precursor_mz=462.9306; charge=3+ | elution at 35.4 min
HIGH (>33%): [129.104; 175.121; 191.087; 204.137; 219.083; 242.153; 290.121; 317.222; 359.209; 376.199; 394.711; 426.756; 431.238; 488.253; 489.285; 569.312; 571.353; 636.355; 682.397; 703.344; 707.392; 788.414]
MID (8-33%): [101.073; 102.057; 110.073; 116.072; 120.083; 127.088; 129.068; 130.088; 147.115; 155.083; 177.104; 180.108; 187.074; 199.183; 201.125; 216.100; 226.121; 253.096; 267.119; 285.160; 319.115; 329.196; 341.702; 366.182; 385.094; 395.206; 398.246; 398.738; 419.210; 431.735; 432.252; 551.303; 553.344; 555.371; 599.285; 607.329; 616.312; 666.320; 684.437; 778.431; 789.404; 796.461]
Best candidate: KLETVLSQEPSR (prob. 99%)
Chemical formula: C59H103N17O21
Precursor neutral mass: 1385.770 Da
Fragment matches:
immonium Q	101.073
immonium E	102.057
y_1	175.121
y_3++	180.108
y_3	359.209
y_4	488.253
b_5-H2O	553.344
b_5	571.353
y_5-NH3	599.285
y_5	616.312
b_6	684.437
y_6	703.344
Probable co-eluting peptide: AGLIHDIGK (2+), giving b_2 129.068, y_1 147.115, y_2 204.137, b_3 242.153, y_3 317.222, y_4 432.252, y_5 569.312, b_6 607.329, y_6 682.397

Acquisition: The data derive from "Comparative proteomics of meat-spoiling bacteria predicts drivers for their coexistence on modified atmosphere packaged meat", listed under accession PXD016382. Sample details: material: bacterial cells; medium: meat simulation medium; time: exponential growth phase. Proteins were cut into peptides with trypsin. Run on Q Exactive HF-X, fragmented with HCD.